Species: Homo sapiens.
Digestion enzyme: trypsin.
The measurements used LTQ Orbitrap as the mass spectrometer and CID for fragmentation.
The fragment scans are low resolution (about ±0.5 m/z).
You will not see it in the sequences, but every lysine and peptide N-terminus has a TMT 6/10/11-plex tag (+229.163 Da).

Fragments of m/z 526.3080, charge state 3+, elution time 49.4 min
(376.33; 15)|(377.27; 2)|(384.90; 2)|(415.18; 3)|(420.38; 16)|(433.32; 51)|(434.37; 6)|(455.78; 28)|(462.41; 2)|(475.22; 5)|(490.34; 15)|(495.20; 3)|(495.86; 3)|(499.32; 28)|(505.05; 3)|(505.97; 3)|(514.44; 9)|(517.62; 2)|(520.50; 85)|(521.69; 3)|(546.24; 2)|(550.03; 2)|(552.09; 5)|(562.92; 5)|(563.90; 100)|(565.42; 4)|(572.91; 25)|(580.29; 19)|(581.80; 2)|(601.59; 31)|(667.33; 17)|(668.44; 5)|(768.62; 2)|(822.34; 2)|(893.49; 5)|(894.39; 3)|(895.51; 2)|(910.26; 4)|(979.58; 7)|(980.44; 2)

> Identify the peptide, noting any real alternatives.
{"LDPVNAASFGK": 0.99}

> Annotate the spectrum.
- 376.33: y1
- 377.27: y1 M+1
- 415.18: y2-H2O
- 420.38: b6^2
- 433.32: y2
- 434.37: y2 M+1
- 455.78: b7^2
- 462.41: y7^2
- 490.34: b8-H2O^2
- 499.32: b8^2
- 520.50: prec-H2O^3
- 563.90: b9-H2O^2
- 572.91: b9^2
- 580.29: y3
- 601.59: b10^2
- 667.33: y4
- 668.44: y4 M+1
- 979.58: b8-H2O

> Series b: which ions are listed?
b6, b7, b8, b9 and b10.

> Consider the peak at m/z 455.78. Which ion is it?
Peak at m/z 455.78, assigned b7^2: the first 7 residues (LDPVNAA), charge 2+.